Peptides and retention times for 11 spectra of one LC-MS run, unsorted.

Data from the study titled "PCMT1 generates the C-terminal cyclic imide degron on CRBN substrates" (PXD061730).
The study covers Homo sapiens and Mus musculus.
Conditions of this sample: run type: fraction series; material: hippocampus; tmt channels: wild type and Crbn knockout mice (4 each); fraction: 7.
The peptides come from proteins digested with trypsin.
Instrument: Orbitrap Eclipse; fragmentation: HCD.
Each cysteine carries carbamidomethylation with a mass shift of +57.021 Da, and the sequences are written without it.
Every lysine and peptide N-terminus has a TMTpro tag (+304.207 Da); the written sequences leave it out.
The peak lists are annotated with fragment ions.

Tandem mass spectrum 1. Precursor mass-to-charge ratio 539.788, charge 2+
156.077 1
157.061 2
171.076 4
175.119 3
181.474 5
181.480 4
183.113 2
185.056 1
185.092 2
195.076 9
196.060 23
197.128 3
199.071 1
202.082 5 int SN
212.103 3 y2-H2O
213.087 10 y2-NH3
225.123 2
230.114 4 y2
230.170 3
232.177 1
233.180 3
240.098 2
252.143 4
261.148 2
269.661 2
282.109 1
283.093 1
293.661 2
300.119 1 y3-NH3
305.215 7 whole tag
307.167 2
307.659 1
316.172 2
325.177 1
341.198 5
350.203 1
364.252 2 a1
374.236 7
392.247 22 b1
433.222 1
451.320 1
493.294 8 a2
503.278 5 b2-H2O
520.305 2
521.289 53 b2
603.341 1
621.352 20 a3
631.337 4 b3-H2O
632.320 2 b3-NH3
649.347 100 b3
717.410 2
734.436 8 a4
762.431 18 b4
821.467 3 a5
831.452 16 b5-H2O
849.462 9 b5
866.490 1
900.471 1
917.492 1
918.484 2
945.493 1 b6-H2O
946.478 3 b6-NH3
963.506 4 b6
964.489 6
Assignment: SEQLSNP (near certain, 98%)
tR = 56.3 min

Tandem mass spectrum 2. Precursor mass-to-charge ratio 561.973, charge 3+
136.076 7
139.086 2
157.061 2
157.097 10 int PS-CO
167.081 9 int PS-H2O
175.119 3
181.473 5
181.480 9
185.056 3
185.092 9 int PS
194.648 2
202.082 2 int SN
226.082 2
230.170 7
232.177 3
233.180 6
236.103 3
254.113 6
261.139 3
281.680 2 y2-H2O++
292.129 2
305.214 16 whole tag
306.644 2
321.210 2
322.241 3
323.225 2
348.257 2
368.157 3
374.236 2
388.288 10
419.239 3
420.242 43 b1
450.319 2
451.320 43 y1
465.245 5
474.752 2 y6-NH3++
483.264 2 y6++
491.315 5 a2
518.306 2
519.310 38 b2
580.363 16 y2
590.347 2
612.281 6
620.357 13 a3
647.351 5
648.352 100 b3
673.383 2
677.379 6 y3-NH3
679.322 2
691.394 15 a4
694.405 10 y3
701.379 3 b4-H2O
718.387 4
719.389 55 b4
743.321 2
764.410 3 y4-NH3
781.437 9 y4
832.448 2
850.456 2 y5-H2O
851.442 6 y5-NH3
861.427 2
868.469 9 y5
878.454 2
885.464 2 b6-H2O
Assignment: DVEAPSSNEK (near certain, 99%)
tR = 65.6 min

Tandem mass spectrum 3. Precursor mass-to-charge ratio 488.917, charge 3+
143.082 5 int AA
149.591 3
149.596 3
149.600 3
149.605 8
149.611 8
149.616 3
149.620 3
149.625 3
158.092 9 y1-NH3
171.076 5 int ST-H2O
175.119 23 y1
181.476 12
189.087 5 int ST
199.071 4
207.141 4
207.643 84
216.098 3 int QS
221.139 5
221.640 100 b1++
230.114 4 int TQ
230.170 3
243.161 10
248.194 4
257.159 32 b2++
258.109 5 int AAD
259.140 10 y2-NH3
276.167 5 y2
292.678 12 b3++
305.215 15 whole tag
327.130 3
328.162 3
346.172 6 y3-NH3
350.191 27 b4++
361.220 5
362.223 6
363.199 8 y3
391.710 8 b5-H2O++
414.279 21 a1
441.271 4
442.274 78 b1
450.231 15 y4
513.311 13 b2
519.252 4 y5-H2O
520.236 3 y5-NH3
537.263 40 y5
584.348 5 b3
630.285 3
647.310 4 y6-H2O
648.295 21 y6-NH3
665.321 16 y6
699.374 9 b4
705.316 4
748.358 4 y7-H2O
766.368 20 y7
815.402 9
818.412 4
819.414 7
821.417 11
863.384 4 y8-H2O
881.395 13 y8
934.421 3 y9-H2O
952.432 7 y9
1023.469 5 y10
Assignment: HAADTQSSSTR (near certain, 99%)
tR = 26.7 min

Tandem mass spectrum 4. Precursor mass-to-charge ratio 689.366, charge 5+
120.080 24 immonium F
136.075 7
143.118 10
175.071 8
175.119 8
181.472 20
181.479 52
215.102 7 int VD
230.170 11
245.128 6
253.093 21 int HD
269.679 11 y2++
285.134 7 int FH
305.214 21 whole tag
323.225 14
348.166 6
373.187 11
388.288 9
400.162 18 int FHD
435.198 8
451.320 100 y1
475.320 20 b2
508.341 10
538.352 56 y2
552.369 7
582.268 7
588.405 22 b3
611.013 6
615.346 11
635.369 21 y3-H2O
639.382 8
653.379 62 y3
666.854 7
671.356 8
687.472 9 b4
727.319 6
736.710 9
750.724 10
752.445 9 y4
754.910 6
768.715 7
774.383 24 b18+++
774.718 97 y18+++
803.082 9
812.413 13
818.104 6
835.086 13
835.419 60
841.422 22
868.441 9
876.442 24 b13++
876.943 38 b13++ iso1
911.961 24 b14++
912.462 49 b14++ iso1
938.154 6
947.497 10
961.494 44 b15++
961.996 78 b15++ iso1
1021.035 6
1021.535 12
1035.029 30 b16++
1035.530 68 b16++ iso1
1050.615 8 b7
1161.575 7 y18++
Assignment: GLIVTFDADRDEDAVFHDISVAVDSK (near certain, 99%)
tR = 167.6 min

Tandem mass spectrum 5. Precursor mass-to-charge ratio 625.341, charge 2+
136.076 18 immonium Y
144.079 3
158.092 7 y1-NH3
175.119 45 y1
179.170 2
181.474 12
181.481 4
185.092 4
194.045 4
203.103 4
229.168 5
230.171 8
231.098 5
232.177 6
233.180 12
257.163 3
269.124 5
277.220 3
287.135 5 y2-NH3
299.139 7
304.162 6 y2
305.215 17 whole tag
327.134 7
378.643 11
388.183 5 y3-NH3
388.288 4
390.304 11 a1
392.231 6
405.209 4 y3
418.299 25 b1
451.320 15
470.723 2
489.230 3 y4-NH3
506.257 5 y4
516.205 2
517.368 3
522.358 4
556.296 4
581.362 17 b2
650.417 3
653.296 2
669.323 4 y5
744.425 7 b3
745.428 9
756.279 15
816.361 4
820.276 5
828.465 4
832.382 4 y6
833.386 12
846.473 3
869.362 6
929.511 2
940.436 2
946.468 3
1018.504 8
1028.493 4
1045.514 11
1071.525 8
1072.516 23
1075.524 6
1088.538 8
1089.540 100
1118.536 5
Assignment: IYYTTER (near certain, 99%)
tR = 71.7 min

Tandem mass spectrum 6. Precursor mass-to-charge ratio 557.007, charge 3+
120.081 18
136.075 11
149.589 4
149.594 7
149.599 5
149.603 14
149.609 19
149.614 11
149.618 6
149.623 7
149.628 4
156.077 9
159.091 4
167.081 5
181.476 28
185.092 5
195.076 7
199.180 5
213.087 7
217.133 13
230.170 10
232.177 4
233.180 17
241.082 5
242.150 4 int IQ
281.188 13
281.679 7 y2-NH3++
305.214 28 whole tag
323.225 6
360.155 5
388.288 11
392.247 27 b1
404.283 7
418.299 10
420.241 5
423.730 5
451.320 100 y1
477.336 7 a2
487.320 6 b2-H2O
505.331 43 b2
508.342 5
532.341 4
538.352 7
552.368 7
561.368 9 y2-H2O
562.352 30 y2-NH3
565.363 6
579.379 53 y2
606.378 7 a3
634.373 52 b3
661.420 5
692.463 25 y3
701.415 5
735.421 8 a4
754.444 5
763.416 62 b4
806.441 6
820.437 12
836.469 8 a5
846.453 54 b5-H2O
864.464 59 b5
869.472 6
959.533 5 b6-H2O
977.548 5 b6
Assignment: SLEETIIQK (near certain, 99%)
tR = 109.7 min

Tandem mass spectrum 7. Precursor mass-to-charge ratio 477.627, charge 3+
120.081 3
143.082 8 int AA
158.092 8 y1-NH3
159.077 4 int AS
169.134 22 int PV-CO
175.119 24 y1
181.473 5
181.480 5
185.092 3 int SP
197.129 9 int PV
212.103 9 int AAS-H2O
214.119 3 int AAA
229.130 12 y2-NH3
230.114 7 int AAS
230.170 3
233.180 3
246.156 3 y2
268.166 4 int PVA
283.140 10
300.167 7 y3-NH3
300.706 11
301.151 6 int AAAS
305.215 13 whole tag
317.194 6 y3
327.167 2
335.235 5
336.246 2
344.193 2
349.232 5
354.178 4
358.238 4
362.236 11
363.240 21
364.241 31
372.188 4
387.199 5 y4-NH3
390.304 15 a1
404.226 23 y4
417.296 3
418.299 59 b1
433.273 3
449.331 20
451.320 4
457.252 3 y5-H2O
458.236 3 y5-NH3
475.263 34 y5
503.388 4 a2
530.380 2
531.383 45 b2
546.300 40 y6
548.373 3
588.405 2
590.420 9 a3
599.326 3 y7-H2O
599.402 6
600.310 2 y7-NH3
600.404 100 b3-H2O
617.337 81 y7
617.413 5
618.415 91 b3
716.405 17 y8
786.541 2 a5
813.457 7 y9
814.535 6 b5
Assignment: LLSPVAAASAAR (near certain, 99%)
tR = 102.4 min

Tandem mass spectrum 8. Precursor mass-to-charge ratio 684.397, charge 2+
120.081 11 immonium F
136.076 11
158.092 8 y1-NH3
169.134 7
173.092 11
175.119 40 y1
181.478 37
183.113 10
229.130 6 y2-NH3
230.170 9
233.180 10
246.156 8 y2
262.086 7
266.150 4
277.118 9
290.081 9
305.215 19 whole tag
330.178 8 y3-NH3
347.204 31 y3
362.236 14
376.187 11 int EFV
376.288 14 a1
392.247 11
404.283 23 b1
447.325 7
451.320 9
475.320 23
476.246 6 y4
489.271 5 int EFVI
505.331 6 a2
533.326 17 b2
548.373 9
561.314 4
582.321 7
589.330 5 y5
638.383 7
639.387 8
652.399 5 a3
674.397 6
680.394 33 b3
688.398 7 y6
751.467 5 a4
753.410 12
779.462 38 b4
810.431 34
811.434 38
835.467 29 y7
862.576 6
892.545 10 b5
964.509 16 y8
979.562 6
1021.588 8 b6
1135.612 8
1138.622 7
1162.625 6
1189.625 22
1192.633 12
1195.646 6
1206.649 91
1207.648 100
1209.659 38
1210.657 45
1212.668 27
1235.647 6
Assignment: VEFVIETAR (near certain, 99%)
tR = 112.4 min

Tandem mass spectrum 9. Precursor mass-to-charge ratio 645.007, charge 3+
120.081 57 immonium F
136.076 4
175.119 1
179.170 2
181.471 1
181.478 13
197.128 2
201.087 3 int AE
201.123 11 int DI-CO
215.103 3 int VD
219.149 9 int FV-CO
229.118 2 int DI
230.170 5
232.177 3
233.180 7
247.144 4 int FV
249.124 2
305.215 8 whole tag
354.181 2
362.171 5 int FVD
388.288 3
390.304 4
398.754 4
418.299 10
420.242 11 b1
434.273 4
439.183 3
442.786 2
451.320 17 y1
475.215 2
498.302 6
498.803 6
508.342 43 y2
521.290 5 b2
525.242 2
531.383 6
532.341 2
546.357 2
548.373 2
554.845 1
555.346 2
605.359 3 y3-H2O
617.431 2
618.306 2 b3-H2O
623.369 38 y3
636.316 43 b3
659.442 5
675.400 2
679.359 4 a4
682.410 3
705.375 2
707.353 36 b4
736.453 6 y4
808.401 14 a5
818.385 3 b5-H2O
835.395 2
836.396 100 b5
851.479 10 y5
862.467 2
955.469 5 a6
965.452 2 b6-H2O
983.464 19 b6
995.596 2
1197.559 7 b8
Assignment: DTDAEFVDIDGK (near certain, 99%)
tR = 105.9 min

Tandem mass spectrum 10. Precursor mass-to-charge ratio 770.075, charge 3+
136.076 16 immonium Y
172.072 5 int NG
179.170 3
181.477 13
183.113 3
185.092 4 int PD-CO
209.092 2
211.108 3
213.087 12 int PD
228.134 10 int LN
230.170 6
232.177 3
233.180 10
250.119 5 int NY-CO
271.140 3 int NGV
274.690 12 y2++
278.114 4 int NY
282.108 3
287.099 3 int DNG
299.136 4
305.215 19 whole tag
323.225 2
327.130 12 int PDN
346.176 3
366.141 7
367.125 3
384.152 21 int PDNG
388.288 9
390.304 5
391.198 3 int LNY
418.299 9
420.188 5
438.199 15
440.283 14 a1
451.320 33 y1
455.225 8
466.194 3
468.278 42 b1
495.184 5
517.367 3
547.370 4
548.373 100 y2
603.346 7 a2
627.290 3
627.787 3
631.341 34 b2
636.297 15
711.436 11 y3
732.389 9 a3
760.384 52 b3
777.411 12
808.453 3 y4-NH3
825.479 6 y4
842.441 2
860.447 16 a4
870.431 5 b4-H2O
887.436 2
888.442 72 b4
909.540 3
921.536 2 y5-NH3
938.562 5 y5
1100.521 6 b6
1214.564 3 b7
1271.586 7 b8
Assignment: YYEQPDNGVLNYPK (near certain, 99%)
tR = 106.1 min

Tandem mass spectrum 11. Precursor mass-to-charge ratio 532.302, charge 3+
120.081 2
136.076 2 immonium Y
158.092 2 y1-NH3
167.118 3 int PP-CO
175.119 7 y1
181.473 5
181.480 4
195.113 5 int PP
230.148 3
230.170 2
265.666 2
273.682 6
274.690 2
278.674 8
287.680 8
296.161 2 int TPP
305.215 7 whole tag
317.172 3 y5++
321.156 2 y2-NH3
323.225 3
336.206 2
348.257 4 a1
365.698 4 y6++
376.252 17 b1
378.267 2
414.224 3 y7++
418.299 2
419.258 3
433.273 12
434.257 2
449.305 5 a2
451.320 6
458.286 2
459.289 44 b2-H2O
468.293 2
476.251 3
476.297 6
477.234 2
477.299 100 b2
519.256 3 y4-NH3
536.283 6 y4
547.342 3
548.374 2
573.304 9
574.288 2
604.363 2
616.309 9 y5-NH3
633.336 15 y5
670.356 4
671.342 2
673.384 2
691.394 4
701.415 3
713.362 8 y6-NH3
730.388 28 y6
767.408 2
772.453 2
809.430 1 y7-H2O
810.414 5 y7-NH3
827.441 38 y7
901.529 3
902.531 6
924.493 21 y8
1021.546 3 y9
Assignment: ATPPPPPPPTYR (near certain, 99%)
tR = 80.8 min